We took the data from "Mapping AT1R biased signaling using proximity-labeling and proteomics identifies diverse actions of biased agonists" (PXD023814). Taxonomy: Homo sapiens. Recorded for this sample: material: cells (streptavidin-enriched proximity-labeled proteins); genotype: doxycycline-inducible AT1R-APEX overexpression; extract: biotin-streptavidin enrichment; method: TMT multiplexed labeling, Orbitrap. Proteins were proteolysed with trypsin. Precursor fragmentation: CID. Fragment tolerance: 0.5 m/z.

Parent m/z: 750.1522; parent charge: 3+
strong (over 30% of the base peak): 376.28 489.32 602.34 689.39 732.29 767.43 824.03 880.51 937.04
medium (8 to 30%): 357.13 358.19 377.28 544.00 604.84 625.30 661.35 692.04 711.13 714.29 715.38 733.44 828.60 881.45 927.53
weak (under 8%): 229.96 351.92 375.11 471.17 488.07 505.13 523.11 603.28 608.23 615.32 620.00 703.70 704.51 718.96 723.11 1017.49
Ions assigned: 376.28 is y1 | 489.32 is y2 | 602.34 is y3 | 715.38 is y4 | 828.60 is y5 | 927.53 is y6 | 604.84 is b10^2+ | 661.35 is b11^2+ | 711.13 is b12^2+ | 767.43 is b13^2+ | 824.03 is b14^2+ | 880.51 is b15^2+ | 937.04 is b16^2+ | 471.17 is y2-18 | 358.19 is y1-18 or y4^2+ | 377.28 is y1 iso1 | 603.28 is y3 iso1
Sequence: [TMT6plex]-LTGDLSHLAAIVILLLK[TMT6plex] (prob. 90%)
Mods: a TMT 6/10/11-plex tag on the N-terminus and a TMT 6/10/11-plex tag on K17 | Molecular formula: C100[13C]8H188N22[15N]2O26 | Theoretical neutral mass: 2247.4336 Da | Backbone bonds with an ion: 7 of 16 | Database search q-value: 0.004 | Protein: ER lumen protein-retaining receptor 2 (KDELR2, P33947) | Neutral mass: 2247.435 Da | Residues the ladder does not order: L1-A10